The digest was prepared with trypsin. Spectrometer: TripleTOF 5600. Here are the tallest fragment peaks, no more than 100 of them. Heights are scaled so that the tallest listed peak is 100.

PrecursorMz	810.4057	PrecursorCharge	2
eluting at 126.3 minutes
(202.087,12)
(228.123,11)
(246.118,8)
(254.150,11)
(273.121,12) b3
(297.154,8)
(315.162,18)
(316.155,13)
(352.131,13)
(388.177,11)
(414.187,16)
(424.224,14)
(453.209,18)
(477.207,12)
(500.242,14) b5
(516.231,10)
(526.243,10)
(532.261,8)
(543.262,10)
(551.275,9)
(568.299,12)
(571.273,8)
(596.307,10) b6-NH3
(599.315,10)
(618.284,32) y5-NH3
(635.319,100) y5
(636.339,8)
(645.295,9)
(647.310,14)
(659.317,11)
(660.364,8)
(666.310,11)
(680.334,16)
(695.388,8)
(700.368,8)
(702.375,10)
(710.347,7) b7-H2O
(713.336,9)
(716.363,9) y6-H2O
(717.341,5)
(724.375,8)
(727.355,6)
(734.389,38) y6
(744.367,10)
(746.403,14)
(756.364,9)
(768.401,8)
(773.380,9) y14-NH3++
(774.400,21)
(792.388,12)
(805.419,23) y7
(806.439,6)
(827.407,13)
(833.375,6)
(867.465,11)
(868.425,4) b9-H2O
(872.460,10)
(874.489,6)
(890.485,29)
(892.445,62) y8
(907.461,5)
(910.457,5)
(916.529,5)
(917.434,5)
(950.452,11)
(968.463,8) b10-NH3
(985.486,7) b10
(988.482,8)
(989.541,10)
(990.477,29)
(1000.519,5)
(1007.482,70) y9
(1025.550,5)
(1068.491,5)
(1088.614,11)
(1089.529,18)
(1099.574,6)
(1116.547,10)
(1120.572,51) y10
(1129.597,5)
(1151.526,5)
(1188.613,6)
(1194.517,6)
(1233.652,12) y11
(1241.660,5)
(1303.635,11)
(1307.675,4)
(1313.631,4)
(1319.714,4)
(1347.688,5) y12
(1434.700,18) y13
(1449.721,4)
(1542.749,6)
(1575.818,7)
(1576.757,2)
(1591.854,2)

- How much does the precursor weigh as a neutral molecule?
  Taking the proton mass 1.00728 off the m/z and then multiplying by 2 gives 1618.797 Da.

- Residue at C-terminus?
  Arginine, symbol R.

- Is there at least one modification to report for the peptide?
  No, nothing to report.

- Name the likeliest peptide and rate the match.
  GQSNLLDSAVPSFER (confidence 99%)

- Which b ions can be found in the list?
  b3, b5 and b10.

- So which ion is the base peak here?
  m/z 635.319 corresponds to y5, i.e. the last 5 residues (PSFER), charge 1+.

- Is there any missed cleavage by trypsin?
  No missed cleavages.